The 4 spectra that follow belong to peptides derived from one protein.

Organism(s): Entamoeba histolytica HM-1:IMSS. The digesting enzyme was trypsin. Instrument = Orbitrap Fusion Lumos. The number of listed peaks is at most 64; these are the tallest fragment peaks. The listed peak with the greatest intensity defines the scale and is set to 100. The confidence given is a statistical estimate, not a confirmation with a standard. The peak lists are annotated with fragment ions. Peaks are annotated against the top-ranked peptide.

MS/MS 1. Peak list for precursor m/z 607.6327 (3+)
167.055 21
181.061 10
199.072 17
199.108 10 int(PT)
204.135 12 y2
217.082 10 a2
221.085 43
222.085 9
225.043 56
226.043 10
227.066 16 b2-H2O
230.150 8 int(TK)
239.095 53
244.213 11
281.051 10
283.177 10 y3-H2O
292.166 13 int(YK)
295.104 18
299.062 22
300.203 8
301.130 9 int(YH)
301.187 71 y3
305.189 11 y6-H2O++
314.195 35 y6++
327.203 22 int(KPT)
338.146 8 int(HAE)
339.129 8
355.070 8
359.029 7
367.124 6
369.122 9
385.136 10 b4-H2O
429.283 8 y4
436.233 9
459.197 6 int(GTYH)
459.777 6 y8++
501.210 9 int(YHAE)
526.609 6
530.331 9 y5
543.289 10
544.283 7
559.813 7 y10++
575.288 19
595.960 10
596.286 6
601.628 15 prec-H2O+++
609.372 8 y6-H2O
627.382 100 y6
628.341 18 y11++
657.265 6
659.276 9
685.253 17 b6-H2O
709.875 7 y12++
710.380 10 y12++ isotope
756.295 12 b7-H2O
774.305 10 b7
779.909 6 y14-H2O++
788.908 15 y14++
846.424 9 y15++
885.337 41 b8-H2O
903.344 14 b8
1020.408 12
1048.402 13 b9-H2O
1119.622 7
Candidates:
1. EDGTYHAEYKPTKPGK - very high, 99%

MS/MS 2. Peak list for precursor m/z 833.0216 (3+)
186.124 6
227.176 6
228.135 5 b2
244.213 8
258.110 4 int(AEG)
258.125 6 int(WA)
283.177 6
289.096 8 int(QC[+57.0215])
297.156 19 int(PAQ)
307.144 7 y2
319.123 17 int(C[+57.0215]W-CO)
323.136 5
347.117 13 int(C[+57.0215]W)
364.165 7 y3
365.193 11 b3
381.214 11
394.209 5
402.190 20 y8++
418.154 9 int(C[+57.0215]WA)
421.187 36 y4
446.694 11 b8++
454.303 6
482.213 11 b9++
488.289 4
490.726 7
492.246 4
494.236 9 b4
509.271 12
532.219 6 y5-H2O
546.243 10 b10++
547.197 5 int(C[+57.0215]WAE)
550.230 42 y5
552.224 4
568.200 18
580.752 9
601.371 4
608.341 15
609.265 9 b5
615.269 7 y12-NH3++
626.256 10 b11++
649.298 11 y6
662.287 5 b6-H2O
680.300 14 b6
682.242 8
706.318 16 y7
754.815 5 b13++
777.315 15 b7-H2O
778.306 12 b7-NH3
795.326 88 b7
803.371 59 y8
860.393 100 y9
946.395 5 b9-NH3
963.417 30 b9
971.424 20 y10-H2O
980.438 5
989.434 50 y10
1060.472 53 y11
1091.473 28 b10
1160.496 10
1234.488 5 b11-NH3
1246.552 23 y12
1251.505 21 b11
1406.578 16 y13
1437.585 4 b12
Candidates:
1. LNHEDADPAQC[+57.0215]WAEGPGVEGGC[+57.0215]K - very high, 99%

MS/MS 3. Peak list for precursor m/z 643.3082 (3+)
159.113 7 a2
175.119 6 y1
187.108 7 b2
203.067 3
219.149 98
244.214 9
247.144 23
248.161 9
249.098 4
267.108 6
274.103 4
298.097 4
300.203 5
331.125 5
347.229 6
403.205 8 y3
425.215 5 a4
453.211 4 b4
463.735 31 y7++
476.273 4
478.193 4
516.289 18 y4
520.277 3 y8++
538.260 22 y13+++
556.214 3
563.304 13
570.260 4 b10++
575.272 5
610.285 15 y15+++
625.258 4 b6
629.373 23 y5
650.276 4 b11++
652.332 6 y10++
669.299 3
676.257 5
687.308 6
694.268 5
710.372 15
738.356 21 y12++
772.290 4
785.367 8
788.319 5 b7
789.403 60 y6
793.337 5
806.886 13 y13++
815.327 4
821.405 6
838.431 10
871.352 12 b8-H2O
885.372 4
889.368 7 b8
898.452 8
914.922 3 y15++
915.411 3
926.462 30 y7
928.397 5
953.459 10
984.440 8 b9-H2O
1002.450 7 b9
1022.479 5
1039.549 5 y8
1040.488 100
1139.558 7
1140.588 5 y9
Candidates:
1. VSEHGDYTIHC[+57.0215]LLNNR - very high, 99%
Probable co-eluting peptide: FVSDQFSEVTK/2 at m/z 643.82, with 247.144 (b2) | 248.161 (y2) | 347.229 (y3) | 476.273 (y4) | 563.304 (y5) | 710.372 (y6) | 838.431 (y7) | 953.459 (y8) | 1040.488 (y9) | 1139.558 (y10)

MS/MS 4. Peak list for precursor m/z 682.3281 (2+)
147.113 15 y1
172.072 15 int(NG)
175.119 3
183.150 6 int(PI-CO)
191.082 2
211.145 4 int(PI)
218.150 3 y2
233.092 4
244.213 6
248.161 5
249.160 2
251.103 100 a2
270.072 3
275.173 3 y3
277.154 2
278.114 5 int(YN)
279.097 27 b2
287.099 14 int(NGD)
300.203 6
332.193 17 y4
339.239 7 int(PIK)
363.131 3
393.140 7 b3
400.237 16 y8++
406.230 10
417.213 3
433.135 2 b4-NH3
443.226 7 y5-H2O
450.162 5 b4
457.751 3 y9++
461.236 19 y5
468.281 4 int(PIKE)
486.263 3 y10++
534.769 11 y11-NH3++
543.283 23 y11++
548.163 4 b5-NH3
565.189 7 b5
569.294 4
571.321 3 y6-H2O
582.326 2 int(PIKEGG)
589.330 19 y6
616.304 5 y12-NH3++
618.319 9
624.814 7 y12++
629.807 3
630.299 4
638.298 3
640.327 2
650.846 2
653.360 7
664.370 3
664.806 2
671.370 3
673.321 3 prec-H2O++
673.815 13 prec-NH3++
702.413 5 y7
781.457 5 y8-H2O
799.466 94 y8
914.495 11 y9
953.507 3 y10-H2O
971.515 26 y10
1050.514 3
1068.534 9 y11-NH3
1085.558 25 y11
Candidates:
1. DYNGDPIKEGGAK - very high, 99%

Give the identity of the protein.
Actin binding protein, putative (EHI_104390, C4LZ50).

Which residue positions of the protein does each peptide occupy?
LNHEDADPAQCWAEGPGVEGGCK (280-302), EDGTYHAEYKPTKPGK (348-363), DYNGDPIKEGGAK (427-439), VSEHGDYTIHCLLNNR (564-579).

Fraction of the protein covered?
68 of 590 residues; coverage 12%.